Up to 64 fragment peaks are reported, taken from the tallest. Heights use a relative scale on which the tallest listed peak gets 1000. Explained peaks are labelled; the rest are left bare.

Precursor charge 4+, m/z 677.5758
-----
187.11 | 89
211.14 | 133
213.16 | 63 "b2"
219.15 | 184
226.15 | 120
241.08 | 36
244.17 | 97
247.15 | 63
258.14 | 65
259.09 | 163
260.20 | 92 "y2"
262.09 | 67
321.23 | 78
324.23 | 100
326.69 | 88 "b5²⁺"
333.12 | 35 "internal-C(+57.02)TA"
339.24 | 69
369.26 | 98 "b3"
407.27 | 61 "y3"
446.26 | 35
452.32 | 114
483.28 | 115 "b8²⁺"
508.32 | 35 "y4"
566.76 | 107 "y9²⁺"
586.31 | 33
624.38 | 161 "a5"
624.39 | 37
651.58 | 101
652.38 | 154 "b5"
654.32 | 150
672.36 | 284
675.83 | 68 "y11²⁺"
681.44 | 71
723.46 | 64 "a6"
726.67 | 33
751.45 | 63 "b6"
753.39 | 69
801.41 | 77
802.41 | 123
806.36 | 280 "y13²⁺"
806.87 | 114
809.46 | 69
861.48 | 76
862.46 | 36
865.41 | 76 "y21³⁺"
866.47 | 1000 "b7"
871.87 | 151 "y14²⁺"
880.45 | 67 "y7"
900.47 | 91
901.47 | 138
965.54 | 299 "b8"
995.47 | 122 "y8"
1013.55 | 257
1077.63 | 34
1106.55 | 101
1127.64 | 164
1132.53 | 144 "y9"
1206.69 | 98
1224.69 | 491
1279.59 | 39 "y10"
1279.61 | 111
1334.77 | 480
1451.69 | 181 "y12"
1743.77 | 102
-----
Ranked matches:
* LVRPE(+57.02)VDVMC(+57.02)TAFHDNEETFLK - 70%
Observed mass: 2706.274 Da

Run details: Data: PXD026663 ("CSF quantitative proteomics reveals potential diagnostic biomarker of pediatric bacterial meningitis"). Sample from Homo sapiens. Experimental condition: material: cerebrospinal fluid. Protease used: trypsin. The mass spectrometer used for acquisition was Q Exactive. Charge deconvolution was applied to those fragments whose charge was readable.